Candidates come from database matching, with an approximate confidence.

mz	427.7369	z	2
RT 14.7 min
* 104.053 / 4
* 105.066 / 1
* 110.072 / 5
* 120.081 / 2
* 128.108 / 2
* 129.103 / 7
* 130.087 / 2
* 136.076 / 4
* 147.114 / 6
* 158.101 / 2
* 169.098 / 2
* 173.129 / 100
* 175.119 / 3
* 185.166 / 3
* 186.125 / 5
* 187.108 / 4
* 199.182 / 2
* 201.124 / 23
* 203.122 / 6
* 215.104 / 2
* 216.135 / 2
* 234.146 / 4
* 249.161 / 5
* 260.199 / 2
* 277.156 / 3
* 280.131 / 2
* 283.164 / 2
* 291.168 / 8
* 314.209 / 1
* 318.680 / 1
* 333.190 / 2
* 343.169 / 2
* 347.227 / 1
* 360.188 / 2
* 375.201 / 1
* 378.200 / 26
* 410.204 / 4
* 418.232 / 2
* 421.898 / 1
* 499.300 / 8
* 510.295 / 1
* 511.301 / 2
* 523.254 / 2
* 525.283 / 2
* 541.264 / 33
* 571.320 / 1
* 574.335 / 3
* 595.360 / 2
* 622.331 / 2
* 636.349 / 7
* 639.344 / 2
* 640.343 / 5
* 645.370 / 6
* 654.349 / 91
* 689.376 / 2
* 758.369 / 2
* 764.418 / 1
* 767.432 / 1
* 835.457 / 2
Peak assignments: 147.114 (y1 +K), 234.146 (y2 +S), 291.168 (y3 +G), 378.200 (y4 +S), 541.264 (y5 +Y), 654.349 (y6 +L), 767.432 (y7 +I), 201.124 (b2 +SI), 314.209 (b3 +L), 129.103 (y1-H2O), 130.087 (y1-NH3), 216.135 (y2-H2O), 360.188 (y4-H2O), 523.254 (y5-H2O), 173.129 (a2), 249.161 (int LY-CO), 277.156 (int LY), 136.076 (imm. Y)
Possible sequences:
#1 SILYSGSK (99%)
Modified residues: none; Matched intensity: 74%; Backbone bonds with an ion: 7 of 7; Species: Methanococcus maripaludis

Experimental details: The study's record names Nitratidesulfovibrio vulgaris str. Hildenborough and Methanococcus maripaludis S2. The study examines how membrane proteins change when the methanogenic archaeon Methanococcus maripaludis grows in syntrophic coculture with the bacterium Desulfovibrio vulgaris. Monocultures of each partner and cocultures were grown anaerobically in CCMA medium to stationary phase, in 5 biological replicates each, and analysed by label-free proteomics. The digestion used trypsin. Instrument: Orbitrap Exploris 480 (fragmentation by HCD).